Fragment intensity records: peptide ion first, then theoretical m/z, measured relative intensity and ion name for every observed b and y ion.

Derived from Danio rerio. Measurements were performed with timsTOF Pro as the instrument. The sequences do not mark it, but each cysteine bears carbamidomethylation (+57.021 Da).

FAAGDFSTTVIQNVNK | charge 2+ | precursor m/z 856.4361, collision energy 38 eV
261.1557  28.81 y2, 290.1499  29.59 b3, 347.1714  15.20 b4, 360.2242  46.41 y3, 462.1983  27.20 b5, 474.2671  55.18 y4, 602.3256  35.21 y5, 609.2667  16.00 b6
696.2988  35.21 b7, 715.4097  100.00 y6, 797.3464  20.00 b8, 814.4781  18.40 y7, 898.3941  21.59 b9, 915.5258  24.00 y8, 997.4625  19.20 b10, 1016.5735  20.00 y9
1103.6055  20.00 y10, 1238.6052  17.60 b12, 1352.6481  29.59 b13, 1365.7009  21.59 y12, 1422.7223  22.40 y13

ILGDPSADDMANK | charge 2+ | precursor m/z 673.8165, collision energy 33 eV
227.1754  93.41 b2, 261.1557  27.37 y2, 284.1969  57.57 b3, 332.1928  31.13 y3, 399.2238  100.00 b4, 463.2333  87.74 y4, 496.2766  32.08 b5, 578.2603  50.00 y5
583.3086  10.38 b6, 654.3457  47.17 b7, 693.2872  52.83 y6, 764.3243  32.08 y7, 851.3564  64.16 y8, 884.3996  8.49 b9, 948.4091  41.50 y9, 1015.4401  46.22 b10
1063.4360  18.87 y10, 1120.4575  14.15 y11, 1233.5416  37.74 y12

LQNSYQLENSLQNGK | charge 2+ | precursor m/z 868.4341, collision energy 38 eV
204.1343  46.44 y2, 242.1499  41.67 b2, 318.1772  100.00 y3, 356.1928  72.61 b3, 443.2249  90.48 b4, 446.2358  89.31 y4, 559.3198  75.00 y5, 606.2882  54.79 b5
646.3519  30.96 y6, 734.3468  51.17 b6, 760.3948  13.10 y7, 847.4308  34.52 b7, 889.4374  55.96 y8, 976.4734  11.90 b8, 1002.5214  23.80 y9, 1130.5801  32.15 y10
1290.6324  13.10 b11, 1293.6433  27.39 y11, 1494.7183  11.90 y13

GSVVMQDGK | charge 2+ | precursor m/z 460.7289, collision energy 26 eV
204.1343  72.56 y2, 244.1292  54.83 b3, 319.1612  43.55 y3, 343.1976  45.17 b4, 447.2198  100.00 y4, 474.2381  48.39 b5, 578.2603  62.89 y5, 677.3287  74.17 y6
776.3971  37.08 y7

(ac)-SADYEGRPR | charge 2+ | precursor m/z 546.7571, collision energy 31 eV
272.1717  92.87 y2, 316.1139  85.69 b3, 428.2728  39.28 y3, 479.1772  53.56 b4, 485.2943  100.00 y4, 614.3369  76.81 y5, 777.4002  42.85 y6, 821.3424  33.94 b7
892.4272  37.50 y7, 918.3952  69.63 b8

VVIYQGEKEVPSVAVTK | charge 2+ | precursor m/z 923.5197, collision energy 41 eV
199.1441  57.81 b2, 248.1605  61.43 y2, 312.2282  10.85 b3, 347.2289  45.78 y3, 418.2660  47.00 y4, 475.2915  84.33 b4, 517.3344  14.45 y5, 603.3501  78.32 b5
604.3665  43.38 y6, 660.3715  22.89 b6, 701.4192  36.13 y7, 789.4141  27.71 b7, 800.4876  38.55 y8, 917.5091  42.16 b8, 929.5302  38.55 y9, 1046.5516  44.58 b9
1057.6252  10.85 y10, 1145.6201  100.00 b10, 1428.7733  10.85 b13, 1499.8104  67.48 b14

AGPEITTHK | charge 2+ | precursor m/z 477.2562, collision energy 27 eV
284.1717  16.92 y2, 486.2671  67.68 y4, 569.2930  63.09 b6, 599.3511  49.22 y5, 670.3406  13.84 b7, 728.3937  70.75 y6, 825.4465  41.53 y7, 882.4680  100.00 y8

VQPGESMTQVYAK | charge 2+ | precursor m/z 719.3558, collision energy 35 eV
228.1343  71.19 b2, 381.2133  54.54 y3, 382.2085  60.60 b4, 480.2816  39.40 y4, 608.3402  37.89 y5, 709.3879  18.18 y6, 729.3236  77.29 b7, 830.3713  18.18 b8
840.4284  30.30 y7, 927.4604  100.00 y8, 1056.5031  34.84 y9, 1057.4983  39.40 b10, 1113.5245  34.84 y10, 1210.5773  72.71 y11

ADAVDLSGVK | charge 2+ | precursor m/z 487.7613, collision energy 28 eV
246.1812  4.40 y2, 258.1085  6.77 b3, 303.2027  9.16 y3, 357.1768  4.28 b4, 390.2347  20.57 y4, 472.2038  2.38 b5, 503.3188  20.92 y5, 618.3457  100.00 y6
672.3199  1.07 b7, 717.4141  37.11 y7, 788.4512  28.42 y8, 903.4782  5.83 y9

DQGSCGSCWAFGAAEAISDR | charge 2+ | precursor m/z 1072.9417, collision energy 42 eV
244.0928  9.28 b2, 290.1459  15.00 y2, 301.1143  41.43 b3, 377.1779  100.00 y3, 388.1463  64.31 b4, 490.2620  37.13 y4, 548.1769  7.86 b5, 561.2991  47.14 y5
605.1984  28.56 b6, 690.3417  22.14 y6, 692.2304  36.43 b7, 761.3788  34.28 y7, 832.4159  17.14 y8, 852.2611  33.57 b8, 889.4374  52.88 y9, 1036.5059  23.57 y10
1038.3403  7.14 b9, 1107.5430  38.57 y11, 1109.3776  8.57 b10, 1256.4459  6.43 b11, 1293.6222  7.14 y12, 1384.5045  12.85 b13

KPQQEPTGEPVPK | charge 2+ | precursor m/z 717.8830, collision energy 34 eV
226.1550  11.49 b2, 244.1656  100.00 y2, 343.2340  12.07 y3, 354.2136  37.35 b3, 440.2867  54.00 y4, 482.2722  23.56 b4, 569.3293  22.41 y5, 611.3148  32.18 b5
626.3508  10.92 y6, 708.3675  6.90 b6, 727.3985  6.32 y7, 809.4152  27.59 b7, 824.4512  16.66 y8, 866.4366  29.32 b8, 953.4938  12.65 y9, 995.4792  41.94 b9
1081.5524  14.37 y10, 1092.5320  22.99 b10, 1191.6005  25.29 b11, 1209.6110  5.17 y11, 1306.6638  10.92 y12

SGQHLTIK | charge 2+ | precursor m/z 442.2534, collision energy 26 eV
361.2445  72.12 y3, 410.1783  100.00 b4, 474.3286  59.03 y4, 523.2623  44.26 b5, 611.3875  81.98 y5, 624.3100  62.30 b6, 737.3940  65.58 b7, 796.4676  19.68 y7

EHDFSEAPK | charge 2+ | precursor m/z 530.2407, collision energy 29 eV
244.1656  61.62 y2, 267.1088  100.00 b2, 315.2027  34.89 y3, 382.1357  48.83 b3, 444.2453  41.87 y4, 529.2042  11.63 b4, 531.2773  75.59 y5, 616.2361  90.67 b5
678.3457  80.22 y6, 745.2787  50.00 b6, 793.3727  72.07 y7, 816.3159  33.72 b7, 930.4316  43.02 y8